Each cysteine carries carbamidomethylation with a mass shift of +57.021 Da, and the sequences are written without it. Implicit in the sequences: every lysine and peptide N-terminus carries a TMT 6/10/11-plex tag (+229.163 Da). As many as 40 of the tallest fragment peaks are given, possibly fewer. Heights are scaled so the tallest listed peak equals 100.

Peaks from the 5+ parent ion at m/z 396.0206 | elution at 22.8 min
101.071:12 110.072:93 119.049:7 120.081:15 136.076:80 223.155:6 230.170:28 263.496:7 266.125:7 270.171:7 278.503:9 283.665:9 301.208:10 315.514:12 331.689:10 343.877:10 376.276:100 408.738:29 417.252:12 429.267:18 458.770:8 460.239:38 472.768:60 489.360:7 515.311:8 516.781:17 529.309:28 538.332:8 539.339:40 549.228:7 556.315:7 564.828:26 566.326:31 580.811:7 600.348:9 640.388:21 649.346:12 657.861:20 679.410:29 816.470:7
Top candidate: AQHLHQLAADTYK plus a sodium ion in place of a proton (+21.982 Da), site not determined 90%
Organism: Rattus norvegicus
Interpreted peaks: 101.071 imm(Q), 110.072 imm(H), 136.076 imm(Y), 230.170 whole tag, 266.125 int(QH), 270.171 y2++, 283.665 b3++, 301.208 b1+, 315.514 b6+++, 376.276 y1+, 408.738 b5++, 429.267 b2+, 460.239 y6++, 472.768 b6++, 516.781 y7++, 529.309 b7++, 538.332 a3+, 539.339 y2+, 556.315 b8-NH3++, 564.828 b8++, 566.326 b3+, 580.811 y8++, 600.348 b9++, 640.388 y3+, 649.346 y9++, 679.410 b4+, 816.470 b5+

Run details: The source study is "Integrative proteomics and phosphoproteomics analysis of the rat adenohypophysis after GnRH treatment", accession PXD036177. The sample was prepared from Rattus norvegicus. The sample: material: adenohypophysis; multiplexed conditions: negative control and GnRH (gonadorelin) treated. The digestion used trypsin. Instrument: Q Exactive HF; fragmentation: HCD.